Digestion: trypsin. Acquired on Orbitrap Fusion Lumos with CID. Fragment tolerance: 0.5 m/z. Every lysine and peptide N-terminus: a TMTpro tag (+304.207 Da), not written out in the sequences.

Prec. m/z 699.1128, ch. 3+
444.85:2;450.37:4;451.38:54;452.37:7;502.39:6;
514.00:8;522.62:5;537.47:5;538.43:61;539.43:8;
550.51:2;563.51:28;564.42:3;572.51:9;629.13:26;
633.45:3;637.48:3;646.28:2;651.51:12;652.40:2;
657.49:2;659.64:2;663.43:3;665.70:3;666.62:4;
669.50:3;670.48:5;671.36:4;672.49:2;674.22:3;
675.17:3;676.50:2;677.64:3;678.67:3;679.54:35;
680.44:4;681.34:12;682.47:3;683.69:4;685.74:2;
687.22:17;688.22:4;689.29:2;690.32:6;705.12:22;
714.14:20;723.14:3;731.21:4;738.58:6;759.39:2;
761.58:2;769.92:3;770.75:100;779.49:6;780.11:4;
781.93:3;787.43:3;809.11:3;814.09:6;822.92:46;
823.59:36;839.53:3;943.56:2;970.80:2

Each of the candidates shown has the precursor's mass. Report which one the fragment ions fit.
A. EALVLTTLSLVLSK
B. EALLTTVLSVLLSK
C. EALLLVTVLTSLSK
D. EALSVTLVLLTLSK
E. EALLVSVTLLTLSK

Option C.

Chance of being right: 99%
Fragment annotation: y1 451.38; y1 isotope 452.37; y2 538.43; y2 isotope 539.43; b8-18(2+) 563.51; b8(2+) 572.51; b9(2+) 629.13; y3 651.51; y3 isotope 652.40; b10(2+) 679.54; b11-18(2+) 714.14; y4 738.58; b12-18(2+) 770.75; b13(2+) 822.92; y5 839.53